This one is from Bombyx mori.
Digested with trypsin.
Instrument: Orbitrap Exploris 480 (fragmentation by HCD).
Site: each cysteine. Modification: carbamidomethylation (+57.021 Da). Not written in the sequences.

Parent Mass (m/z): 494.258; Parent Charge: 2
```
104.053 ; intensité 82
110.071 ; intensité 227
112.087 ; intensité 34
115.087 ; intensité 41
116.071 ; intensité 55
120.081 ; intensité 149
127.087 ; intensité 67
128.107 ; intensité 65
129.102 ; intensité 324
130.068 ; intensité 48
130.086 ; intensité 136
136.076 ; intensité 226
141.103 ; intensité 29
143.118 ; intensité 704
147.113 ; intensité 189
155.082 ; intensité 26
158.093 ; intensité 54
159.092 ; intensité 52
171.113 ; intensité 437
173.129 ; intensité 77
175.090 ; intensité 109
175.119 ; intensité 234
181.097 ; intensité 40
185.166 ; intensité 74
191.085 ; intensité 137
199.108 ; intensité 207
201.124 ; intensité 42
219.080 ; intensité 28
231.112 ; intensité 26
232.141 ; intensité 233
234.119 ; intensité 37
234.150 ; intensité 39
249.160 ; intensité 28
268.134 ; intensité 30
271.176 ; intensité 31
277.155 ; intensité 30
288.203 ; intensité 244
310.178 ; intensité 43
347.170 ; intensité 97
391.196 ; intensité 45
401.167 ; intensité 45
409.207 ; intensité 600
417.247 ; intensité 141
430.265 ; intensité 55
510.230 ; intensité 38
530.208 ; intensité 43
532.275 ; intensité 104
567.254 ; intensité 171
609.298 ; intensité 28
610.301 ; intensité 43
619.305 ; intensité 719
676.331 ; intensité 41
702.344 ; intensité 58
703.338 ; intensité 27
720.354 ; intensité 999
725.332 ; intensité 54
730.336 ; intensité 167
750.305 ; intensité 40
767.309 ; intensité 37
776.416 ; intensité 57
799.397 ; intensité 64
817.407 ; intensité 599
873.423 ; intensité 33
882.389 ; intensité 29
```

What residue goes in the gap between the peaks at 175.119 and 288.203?
Measured gap 113.084 versus residue mass 113.084: a match to leucine or isoleucine (L/I).

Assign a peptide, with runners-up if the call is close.
GLPTSDEIR, probability 99%

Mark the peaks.
720.35 = y(6) | 619.31 = y(5) | 143.12 = a(2) | 409.21 = y(7)(2+) | 817.41 = y(7) | 171.11 = b(2) | 288.20 = y(2) | 175.12 = y(1) | 199.11 = int PT | 417.25 = y(3) | 532.28 = y(4) | 799.40 = y(7)-H2O | 702.34 = y(6)-H2O | 158.09 = y(1)-NH3 | 401.17 = int PTSD | 530.21 = int PTSDE | 181.10 = int PT-H2O | 112.09 = immonium R-NH3 | 271.18 = y(2)-NH3

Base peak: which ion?
m/z 720.354 = y(6); the last 6 residues (TSDEIR), charge 1+.

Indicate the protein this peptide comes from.
CS domain-containing protein (101739345, A0A8R2AJ54), residues 281 to 289.

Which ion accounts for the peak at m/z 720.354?
m/z 720.354 is assigned as y(6), that is, the last 6 residues (TSDEIR), charge 1+.